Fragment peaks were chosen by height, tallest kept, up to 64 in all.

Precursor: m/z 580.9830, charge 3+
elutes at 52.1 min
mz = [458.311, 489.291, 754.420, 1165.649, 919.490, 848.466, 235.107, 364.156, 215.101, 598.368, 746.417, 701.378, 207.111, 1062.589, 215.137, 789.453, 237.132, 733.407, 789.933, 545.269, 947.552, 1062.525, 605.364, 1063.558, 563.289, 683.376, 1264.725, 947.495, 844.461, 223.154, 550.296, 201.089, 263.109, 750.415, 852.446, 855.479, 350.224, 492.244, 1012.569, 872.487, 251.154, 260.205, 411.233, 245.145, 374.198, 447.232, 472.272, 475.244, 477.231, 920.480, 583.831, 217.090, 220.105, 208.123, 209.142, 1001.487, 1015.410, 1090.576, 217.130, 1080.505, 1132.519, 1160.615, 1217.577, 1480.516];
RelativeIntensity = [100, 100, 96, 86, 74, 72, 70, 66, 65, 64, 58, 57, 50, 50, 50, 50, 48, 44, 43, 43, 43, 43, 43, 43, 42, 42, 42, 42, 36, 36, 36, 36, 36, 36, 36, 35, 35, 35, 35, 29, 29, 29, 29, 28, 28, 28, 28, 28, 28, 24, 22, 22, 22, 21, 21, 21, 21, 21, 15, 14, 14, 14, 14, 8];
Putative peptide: YAEIVHLTLPDGTRR (0.99)
Modified residues: none | Formula: C77H125N23O23 | Explained intensity: 24% | Bonds covered: 7 of 14 | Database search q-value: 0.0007 | Residues whose order the peaks leave open: H6-L9, P10-D11, G12-R15
Assigned peaks:
489.291  y4
1165.649  y10
235.107  b2
364.156  b3
701.378  y6
207.111  a2
789.453  y14(2+)
1264.725  y11
245.145  y4(2+)
472.272  y4-NH3
477.231  b4
208.123  y3-NH3(2+)

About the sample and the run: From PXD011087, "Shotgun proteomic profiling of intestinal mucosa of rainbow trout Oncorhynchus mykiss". In terms of species, the sample is from Oncorhynchus mykiss. Conditions of this sample: material: posterior intestinal mucosa; treatment: Yersinia ruckeri biotype 2 (A7959-11) bath exposure; time: 3 days post exposure; extract: FASP tryptic digest. The digestion used trypsin. MS/MS acquired on TripleTOF 5600.